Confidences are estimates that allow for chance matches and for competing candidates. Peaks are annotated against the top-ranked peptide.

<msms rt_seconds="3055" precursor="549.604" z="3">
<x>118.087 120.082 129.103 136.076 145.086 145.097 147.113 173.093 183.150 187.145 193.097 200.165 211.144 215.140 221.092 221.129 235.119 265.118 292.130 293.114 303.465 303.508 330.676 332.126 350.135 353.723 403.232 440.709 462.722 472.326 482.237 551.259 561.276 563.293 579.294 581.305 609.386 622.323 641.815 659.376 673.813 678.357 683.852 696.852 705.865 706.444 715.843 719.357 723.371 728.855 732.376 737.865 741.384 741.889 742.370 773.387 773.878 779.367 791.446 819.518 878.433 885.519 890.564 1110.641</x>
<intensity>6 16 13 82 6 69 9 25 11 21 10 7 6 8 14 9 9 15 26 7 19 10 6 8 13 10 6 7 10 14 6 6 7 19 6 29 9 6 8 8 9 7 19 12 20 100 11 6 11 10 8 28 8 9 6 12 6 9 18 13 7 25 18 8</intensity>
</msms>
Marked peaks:
145.097 a2
737.865 y14++
173.093 b2
705.865 y14-CH4SO++
129.103 y1-H2O
773.387 y15++
723.371 y7
728.855 y14-H2O++
741.889 y15-CH4SO++ isotope
147.113 y1
659.376 y7-CH4SO
741.384 y15-CH4SO++
622.323 y6
Best hit: TAGTLTIIDTGIGM(+15.99)TK with a calcium ion in place of two protons (+37.947 Da) (unlocalised)
Confidence in the match: 40%
Lower-ranked matches: something else, probability 60%

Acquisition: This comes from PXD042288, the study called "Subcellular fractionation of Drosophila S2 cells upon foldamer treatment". The sample analysed here came from Drosophila melanogaster. Recorded for this sample: material: cultured cells; medium: Schneider's Drosophila medium; time: 48 h. Enzymatic digestion was performed using trypsin. Fragmentation by HCD; spectra measured on Q Exactive HF.